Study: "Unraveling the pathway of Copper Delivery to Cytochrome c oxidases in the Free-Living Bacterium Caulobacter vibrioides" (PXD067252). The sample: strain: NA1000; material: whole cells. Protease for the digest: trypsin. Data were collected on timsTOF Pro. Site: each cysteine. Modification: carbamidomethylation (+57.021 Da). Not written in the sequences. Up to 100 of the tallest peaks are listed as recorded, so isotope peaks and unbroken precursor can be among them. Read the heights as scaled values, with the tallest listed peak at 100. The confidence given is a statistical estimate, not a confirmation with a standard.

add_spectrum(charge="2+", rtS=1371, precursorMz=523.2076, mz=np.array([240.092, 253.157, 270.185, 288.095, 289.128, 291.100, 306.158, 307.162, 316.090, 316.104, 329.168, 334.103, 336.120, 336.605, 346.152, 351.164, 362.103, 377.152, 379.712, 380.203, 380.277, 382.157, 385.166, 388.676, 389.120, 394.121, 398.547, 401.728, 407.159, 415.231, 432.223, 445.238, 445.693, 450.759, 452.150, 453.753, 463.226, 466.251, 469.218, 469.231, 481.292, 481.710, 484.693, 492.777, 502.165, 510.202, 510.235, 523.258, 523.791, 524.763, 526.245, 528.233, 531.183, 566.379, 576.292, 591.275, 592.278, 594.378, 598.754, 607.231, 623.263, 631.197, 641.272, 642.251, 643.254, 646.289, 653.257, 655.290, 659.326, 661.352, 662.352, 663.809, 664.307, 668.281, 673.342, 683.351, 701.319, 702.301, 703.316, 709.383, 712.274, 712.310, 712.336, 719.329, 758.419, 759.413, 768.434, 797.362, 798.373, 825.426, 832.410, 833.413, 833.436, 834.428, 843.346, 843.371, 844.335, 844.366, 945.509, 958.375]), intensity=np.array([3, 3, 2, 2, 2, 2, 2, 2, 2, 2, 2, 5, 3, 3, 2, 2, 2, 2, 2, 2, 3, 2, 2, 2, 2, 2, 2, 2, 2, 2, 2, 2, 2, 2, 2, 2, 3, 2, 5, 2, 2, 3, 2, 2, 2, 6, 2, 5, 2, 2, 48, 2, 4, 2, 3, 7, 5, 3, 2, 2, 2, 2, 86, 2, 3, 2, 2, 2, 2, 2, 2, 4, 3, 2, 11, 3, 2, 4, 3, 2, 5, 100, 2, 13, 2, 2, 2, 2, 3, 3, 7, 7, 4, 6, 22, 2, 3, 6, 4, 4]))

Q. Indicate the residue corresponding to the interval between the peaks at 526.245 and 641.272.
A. The interval measures 115.027 and matches aspartate (D), residue mass 115.027.

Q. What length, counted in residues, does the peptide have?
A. Peptide length = 9 residues.

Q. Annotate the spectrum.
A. 306.158 (y(2)); 469.218 (y(3)); 526.245 (y(4)); 641.272 (y(5)); 712.310 (y(6)); 843.346 (y(7)); 958.375 (y(8)); 334.103 (b(3)); 289.128 (y(2)-NH3); 623.263 (y(5)-H2O); 316.090 (b(3)-H2O); 502.165 (b(5)-H2O); 336.120 (DGY internal)

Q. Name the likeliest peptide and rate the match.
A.
  SDMADGYMR, probability 99%

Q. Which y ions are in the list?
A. y2, y3, y4, y5, y6, y7 and y8.

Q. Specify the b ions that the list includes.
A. b3.

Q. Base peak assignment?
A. mz=712.310; ion=y(6); description=the last 6 residues (ADGYMR), charge 1+